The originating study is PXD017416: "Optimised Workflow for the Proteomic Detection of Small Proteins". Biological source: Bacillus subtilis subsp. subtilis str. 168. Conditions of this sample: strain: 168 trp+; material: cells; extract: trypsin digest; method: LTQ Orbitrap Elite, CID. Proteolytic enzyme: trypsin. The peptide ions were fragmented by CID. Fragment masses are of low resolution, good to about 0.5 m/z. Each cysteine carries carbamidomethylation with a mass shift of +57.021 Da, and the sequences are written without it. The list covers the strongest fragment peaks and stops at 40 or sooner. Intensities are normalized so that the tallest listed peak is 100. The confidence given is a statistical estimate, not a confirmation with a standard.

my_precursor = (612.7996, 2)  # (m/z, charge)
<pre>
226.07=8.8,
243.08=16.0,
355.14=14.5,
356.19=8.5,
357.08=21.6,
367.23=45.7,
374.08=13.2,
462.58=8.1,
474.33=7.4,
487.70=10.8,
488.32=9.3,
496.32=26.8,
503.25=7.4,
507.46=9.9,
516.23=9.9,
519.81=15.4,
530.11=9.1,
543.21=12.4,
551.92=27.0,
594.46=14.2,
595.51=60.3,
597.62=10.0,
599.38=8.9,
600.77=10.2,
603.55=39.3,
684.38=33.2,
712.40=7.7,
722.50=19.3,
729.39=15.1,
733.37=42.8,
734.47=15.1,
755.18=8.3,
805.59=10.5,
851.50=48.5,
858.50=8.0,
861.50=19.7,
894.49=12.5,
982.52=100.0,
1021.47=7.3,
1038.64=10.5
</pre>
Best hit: NQMELLEYGK
Conf.: firm
Other candidates: none found
From protein: Uncharacterized protein YceH (yceH, O34833); Protein positions: 46-55; Organism: Bacillus subtilis; Stretches of unproven order: N1-Q2, G9-K10
Peaks accounted for:
  982.52 y8
  851.50 y7
  367.23 y3
  603.55 precursor-18^2
  496.32 y4
  357.08 b3-17
  722.50 y6
  243.08 b2
  729.39 b6
  374.08 b3
  226.07 b2-17
  858.50 b7
  712.40 b6-17
  503.25 b4
  1021.47 b8